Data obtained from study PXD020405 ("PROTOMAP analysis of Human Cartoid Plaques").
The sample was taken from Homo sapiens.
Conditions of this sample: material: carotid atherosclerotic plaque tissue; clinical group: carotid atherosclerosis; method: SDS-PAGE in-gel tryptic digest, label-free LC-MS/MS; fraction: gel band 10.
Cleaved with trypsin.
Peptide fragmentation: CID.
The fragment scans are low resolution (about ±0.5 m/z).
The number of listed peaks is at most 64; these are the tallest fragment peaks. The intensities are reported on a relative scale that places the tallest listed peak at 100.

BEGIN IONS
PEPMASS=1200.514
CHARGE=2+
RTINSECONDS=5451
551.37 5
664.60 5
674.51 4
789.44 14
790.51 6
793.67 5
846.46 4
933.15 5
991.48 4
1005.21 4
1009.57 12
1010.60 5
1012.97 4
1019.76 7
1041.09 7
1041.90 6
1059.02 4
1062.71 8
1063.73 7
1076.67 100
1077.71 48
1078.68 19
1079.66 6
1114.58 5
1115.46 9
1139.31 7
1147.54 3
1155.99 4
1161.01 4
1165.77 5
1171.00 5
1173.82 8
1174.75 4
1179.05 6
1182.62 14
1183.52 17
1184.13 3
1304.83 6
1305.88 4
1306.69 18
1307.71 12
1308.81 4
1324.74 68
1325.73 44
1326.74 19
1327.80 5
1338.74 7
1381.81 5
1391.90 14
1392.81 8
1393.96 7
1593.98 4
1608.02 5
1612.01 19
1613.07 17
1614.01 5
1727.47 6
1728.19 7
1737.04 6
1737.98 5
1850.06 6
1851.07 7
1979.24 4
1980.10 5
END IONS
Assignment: ATFGC[Carbamidomethyl]HDGYSLDGPEEIEC[Propionamide]TK
Match probability: 0.70
Alternative assignments: something unlisted, probability 0.30
Neutral mass: 2399.013 Da
Peak labels:
551.37 → y4
664.60 → y5
674.51 → b6
789.44 → b7
790.51 → b7 isotope
793.67 → y6
846.46 → b8
991.48 → b9-H2O
1009.57 → b9
1010.60 → b9 isotope
1019.76 → y8
1041.09 → y18^2
1076.67 → y9
1077.71 → y9 isotope
1114.58 → y19^2
1173.82 → y10-H2O
1304.83 → y11
1305.88 → y11 isotope
1306.69 → b12-H2O
1307.71 → b12-H2O isotope
1324.74 → b12
1325.73 → b12 isotope
1381.81 → b13
1391.90 → y12
1392.81 → y12 isotope
1593.98 → y14-H2O
1612.01 → y14
1613.07 → y14 isotope
1850.06 → b17
1851.07 → b17 isotope